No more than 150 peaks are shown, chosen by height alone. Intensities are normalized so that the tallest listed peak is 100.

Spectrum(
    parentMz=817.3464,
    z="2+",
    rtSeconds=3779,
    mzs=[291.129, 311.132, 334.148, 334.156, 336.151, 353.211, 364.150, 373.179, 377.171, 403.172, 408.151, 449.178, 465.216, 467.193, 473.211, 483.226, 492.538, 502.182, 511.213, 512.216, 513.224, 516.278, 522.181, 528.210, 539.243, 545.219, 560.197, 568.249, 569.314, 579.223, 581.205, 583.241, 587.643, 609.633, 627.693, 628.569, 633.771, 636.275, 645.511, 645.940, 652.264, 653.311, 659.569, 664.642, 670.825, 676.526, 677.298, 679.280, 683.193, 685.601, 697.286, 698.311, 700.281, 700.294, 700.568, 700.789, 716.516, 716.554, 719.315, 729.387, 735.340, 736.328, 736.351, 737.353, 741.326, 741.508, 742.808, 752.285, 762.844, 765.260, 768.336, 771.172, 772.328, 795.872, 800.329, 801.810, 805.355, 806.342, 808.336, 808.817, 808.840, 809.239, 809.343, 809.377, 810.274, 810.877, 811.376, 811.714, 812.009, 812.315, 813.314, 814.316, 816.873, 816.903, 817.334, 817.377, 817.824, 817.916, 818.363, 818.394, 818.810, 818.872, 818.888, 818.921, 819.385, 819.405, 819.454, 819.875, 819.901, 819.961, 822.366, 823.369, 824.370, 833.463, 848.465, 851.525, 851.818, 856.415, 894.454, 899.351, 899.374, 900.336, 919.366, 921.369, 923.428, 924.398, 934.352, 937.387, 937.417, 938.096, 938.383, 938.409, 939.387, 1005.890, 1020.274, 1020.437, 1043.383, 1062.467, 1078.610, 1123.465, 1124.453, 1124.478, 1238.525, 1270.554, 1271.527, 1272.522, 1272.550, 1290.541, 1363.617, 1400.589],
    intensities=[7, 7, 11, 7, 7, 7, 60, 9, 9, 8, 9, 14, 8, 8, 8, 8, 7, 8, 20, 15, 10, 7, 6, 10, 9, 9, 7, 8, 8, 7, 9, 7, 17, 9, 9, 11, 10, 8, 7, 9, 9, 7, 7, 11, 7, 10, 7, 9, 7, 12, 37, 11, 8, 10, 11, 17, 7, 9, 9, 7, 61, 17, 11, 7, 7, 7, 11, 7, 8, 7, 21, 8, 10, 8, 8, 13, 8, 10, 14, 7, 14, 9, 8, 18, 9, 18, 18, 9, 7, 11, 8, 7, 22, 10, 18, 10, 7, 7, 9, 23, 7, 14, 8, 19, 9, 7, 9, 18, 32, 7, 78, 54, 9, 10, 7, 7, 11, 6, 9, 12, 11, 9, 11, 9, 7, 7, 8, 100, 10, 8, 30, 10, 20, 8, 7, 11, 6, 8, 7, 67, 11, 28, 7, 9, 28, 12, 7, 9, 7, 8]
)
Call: SFEFWDSPFNSDR 0.99
PTMs: none; Chemical formula: C75H96N18O24; Calculated monoisotopic mass: 1632.6845 Da; Mass error: -3.8 ppm; Share of listed intensity explained: 39%; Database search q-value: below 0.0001; Measured neutral mass: 1632.678 Da; Stretches of unproven order: S1-F2, P8-N10, S11-R13
Annotated peaks:
- 377.171: y(3)
- 735.340: y(6)
- 822.366: y(7)
- 937.387: y(8)
- 1123.465: y(9)
- 1270.554: y(10)
- 700.294: y(11)^2
- 364.150: b(3)
- 511.213: b(4)
- 697.286: b(5)
- 812.315: b(6)
- 899.351: b(7)
- 473.211: y(4)-H2O
- 805.355: y(7)-NH3
- 403.172: y(7)-NH3^2
- 919.366: y(8)-H2O
- 679.280: b(5)-H2O
- 336.151: a(3)
- 808.336: p-H2O^2
- 808.817: p-NH3^2
- 449.178: int FWD
- 700.789: y(11)^2+i
- 808.840: p-H2O^2+i
- 809.343: p-H2O^2+2i
- 813.314: b(6)+i
- 814.316: b(6)+2i
- 823.369: y(7)+i
- 824.370: y(7)+2i
- 938.383: y(8)+i
- 939.387: y(8)+2i
- 1124.478: y(9)+i

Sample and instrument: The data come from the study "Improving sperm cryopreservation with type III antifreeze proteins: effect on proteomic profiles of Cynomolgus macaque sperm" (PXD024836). Recorded for this sample: organism: Macaca fascicularis; material: sperm. Cleavage enzyme: trypsin. Instrument of acquisition: timsTOF Pro.